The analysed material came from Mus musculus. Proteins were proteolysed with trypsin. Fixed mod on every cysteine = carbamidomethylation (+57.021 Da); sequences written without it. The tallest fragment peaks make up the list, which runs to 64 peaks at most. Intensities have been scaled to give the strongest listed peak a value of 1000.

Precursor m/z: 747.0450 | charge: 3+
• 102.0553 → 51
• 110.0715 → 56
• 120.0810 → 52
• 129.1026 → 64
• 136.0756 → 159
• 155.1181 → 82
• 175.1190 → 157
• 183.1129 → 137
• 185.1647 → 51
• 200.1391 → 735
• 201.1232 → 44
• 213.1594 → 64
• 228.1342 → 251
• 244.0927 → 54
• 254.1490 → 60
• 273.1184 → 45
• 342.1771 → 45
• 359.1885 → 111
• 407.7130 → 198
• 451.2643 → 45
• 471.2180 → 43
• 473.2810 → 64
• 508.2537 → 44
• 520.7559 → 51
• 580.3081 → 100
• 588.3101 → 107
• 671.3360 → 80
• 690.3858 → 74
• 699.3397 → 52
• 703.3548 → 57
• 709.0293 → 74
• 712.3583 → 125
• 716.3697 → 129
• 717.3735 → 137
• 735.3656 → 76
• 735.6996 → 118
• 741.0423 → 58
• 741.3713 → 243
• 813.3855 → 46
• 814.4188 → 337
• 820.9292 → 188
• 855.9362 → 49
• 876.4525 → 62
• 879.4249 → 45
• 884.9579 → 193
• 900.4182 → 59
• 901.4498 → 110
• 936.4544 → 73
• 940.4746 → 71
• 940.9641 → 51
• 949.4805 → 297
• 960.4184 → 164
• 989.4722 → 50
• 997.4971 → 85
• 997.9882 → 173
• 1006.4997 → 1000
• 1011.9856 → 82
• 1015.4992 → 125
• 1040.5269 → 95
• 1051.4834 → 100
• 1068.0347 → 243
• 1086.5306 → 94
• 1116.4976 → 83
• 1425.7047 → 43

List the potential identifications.
NLNEQGLRDIANSPHELYR
P(correct): 99%

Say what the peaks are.
102.0553 -> imm. E; 110.0715 -> imm. H; 136.0756 -> imm. Y; 175.1190 -> y1; 200.1391 -> a2; 228.1342 -> b2; 244.0927 -> internal NE; 273.1184 -> internal ANS; 342.1771 -> b3; 359.1885 -> y5 2+; 407.7130 -> y6 2+; 451.2643 -> y3; 471.2180 -> b4; 508.2537 -> y8 2+; 520.7559 -> b9 2+; 580.3081 -> y4; 671.3360 -> y17 3+; 709.0293 -> y18 3+; 717.3735 -> y5; 741.0423 -> parent-H2O 3+; 741.3713 -> parent-NH3 3+; 814.4188 -> y6; 820.9292 -> y14 2+; 876.4525 -> y15-NH3 2+; 884.9579 -> y15 2+; 901.4498 -> y7; 940.4746 -> y16-H2O 2+; 940.9641 -> y16-NH3 2+; 949.4805 -> y16 2+; 997.4971 -> y8-H2O; 997.9882 -> y17-NH3 2+; 1006.4997 -> y17 2+; 1015.4992 -> y8; 1086.5306 -> y9; 1425.7047 -> b13